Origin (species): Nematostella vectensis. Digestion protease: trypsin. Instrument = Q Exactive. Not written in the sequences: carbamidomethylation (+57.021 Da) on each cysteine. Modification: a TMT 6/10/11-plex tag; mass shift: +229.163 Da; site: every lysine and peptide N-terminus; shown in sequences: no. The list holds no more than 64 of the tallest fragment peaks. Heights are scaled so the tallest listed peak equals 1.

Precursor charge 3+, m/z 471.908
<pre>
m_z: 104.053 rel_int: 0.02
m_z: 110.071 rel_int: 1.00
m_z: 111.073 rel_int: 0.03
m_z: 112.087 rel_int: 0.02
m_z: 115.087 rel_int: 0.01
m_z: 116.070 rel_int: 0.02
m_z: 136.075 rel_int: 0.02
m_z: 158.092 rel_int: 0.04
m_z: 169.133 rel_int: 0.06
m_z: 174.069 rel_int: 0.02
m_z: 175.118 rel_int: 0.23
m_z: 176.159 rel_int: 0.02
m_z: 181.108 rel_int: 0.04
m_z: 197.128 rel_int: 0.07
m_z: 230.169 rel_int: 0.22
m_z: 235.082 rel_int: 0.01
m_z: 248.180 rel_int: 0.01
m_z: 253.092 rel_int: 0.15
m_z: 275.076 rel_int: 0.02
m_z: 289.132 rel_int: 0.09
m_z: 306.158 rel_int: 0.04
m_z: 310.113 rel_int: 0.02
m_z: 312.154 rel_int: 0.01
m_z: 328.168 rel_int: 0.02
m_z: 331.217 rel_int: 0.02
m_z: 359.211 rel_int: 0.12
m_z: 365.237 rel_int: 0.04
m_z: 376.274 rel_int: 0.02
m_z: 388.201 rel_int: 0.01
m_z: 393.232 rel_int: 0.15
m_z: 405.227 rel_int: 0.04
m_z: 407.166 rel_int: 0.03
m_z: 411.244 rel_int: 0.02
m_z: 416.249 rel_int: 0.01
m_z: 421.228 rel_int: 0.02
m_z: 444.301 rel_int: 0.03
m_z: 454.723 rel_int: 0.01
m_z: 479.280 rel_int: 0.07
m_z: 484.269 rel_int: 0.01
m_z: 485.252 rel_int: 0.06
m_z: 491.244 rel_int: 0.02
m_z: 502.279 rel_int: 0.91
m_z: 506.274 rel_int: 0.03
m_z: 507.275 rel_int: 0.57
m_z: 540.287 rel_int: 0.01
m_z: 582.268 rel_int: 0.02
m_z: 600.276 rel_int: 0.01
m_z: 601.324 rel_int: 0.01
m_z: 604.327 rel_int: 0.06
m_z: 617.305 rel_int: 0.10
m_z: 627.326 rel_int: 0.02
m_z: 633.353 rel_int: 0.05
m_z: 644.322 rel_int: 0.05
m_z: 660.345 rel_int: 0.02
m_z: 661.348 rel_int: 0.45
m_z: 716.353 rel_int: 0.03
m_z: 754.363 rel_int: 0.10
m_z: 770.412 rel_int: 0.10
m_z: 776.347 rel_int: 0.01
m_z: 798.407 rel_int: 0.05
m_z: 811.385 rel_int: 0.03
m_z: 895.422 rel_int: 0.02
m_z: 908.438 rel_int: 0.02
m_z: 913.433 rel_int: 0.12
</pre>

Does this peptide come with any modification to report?
No, none to report.

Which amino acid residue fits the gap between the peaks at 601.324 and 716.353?
That is a gap of 115.029, so it matches aspartate (D) (residue mass 115.027).

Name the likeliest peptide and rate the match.
WANDASEHVR
Confidence: confident, 99%

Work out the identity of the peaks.
175.118 = y1 | 411.244 = y3 | 540.287 = y4 | 416.249 = b1 | 601.324 = b3 | 716.353 = b4 | 158.092 = y1-17 | 393.232 = y3-18 | 110.071 = immonium H | 112.087 = immonium R-17 | 230.169 = cleaved tag | 111.073 = immonium H 13C

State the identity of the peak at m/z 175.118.
m/z 175.118 is due to y1, that is, the last residue (R), charge 1+.

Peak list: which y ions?
y1, y3 and y4.

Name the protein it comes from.
Staphylococcal nuclease domain-containing protein 1 (NEMVEDRAFT_v1g183195, A7RXU0), residues 155 to 164.